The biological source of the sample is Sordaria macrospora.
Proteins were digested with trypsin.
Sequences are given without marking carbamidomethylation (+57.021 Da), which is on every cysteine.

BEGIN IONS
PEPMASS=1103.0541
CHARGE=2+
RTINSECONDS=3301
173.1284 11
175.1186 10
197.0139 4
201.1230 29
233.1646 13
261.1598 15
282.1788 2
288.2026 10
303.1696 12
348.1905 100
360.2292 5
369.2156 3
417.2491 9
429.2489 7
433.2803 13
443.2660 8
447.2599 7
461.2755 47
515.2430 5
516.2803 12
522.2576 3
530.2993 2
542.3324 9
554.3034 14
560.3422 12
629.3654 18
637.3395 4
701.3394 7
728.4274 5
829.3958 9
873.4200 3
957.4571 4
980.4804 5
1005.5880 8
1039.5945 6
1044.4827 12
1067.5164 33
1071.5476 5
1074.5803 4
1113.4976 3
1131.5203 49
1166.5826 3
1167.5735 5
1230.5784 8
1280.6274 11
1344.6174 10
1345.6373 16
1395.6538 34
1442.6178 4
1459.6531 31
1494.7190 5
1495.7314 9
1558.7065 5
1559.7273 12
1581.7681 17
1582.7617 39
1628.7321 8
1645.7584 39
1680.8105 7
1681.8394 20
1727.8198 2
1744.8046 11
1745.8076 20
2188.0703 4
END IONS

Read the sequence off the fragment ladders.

The precursor ion at m/z 1103.0541 carries charge 2+, so its neutral mass is 2204.094 Da.

Series: y; read from: C-terminus; start: water plus a proton (19.018):
y1 175.1186: +156.1008 = R
y2 288.2026: +113.0840 = L/I
y3 417.2491: +129.0465 = E
y4 554.3034: +137.0543 = H
y5 701.3394: +147.0360 = M(+15.99)
y6 829.3958: +128.0564 = Q
y7 957.4571: +128.0613 = Q
y8 1044.4827: +87.0256 = S
y9 1131.5203: +87.0376 = S
y10 1230.5784: +99.0581 = V
y11 1344.6174: +114.0390 = N
y12 1459.6531: +115.0357 = D
y14 1645.7584: +186.1053 = tentatively S + V, order unknown
End of the y ladder to MH+: 559.34 = a gap that this step does not resolve

b-ion ladder, read starting at the N-terminus, from a single proton (1.007):
b2 201.1230: +200.1157 = tentatively L/I + S, or T + V, order unknown
b3 348.1905: +147.0675 = F
b4 461.2755: +113.0850 = L/I
b5 560.3422: +99.0667 = V
b? 1074.5803: +514.2381 = a gap that this step does not resolve

Combined: [200.1157]FLV[186.1053]DNVSSQQM[Oxidation]HELR. These steps give only the mass of each gap. Any L could be I.

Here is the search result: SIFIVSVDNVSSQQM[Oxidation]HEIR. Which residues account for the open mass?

200.1157 = SI (calculated 200.116)
186.1053 = SV (calculated 186.100)
The peptide's calculated mass is 2204.090 Da.

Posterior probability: 0.99
Peaks accounted for: b3 (348.1905); y9 (1131.5203); b4 (461.2755); y14 (1645.7584); y12-CH4SO (1395.6538); y9-CH4SO (1067.5164); y12 (1459.6531); b2 (201.1230); b6-H2O (629.3654); y14-CH4SO (1581.7681); internal-IF (261.1598); y4 (554.3034); a4 (433.2803); internal-IF-CO (233.1646); y8 (1044.4827); b5 (560.3422); a2 (173.1284); y11-CH4SO (1280.6274); y1 (175.1186); y11 (1344.6174); y2 (288.2026); b5-H2O (542.3324); y3 (417.2491); y13-CH4SO isotope (1495.7314); y6 (829.3958); b4-H2O (443.2660); y10 (1230.5784); y14-NH3 (1628.7321); y5 (701.3394); internal-FIVS (447.2599); b7-H2O (728.4274); y13-CH4SO (1494.7190); internal-FIV (360.2292); b10 (1074.5803); y12-NH3 (1442.6178); y5-CH4SO (637.3395); y7 (957.4571); y9-H2O (1113.4976); y10-CH4SO (1166.5826)